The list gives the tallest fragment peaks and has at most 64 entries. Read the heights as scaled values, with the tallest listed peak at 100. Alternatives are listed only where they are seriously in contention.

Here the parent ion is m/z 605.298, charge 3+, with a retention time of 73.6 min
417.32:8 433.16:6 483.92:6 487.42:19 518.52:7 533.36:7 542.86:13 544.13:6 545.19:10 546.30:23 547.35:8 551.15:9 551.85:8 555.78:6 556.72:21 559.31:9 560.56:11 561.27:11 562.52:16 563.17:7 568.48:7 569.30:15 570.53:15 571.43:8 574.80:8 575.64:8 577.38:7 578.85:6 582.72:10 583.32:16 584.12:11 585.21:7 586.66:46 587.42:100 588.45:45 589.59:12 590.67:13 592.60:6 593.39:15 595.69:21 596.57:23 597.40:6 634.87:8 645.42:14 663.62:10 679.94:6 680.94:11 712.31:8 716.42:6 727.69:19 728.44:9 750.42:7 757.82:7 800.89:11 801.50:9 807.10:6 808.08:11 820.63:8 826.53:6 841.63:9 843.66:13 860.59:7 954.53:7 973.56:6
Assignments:
417.32: y_3
546.30: y_4
547.35: y_4 M+1
551.85: y_9^2
583.32: b_6
634.87: b_12^2
645.42: y_5
680.94: y_11^2
712.31: b_7
843.66: y_14^2
860.59: y_7
954.53: b_9
Sequences that fit:
1) GAPDIEELESQVEELR (good, 90%)
PTMs: none; Elemental formula: C76H124N20O31; Theoretical neutral mass: 1812.8741 Da; Measured neutral mass: 1812.872 Da; Residues the ladder does not order: G1-A2, P3-I5, L8-E9, S10-Q11, E14-R16

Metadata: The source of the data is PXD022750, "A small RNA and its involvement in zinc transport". Species sampled: Haloferax volcanii. Conditions of this sample: strain: H66; genotype: wild type; material: cells; extract: cytosolic fraction; medium: Hv-Ca medium with uracil; time: exponential phase (OD650 0.6-0.74). Peptides were generated by digestion with trypsin. Note that the data were acquired on LTQ Orbitrap Velos with CID fragmentation. Low-resolution MS/MS; allow 0.5 m/z on fragment masses.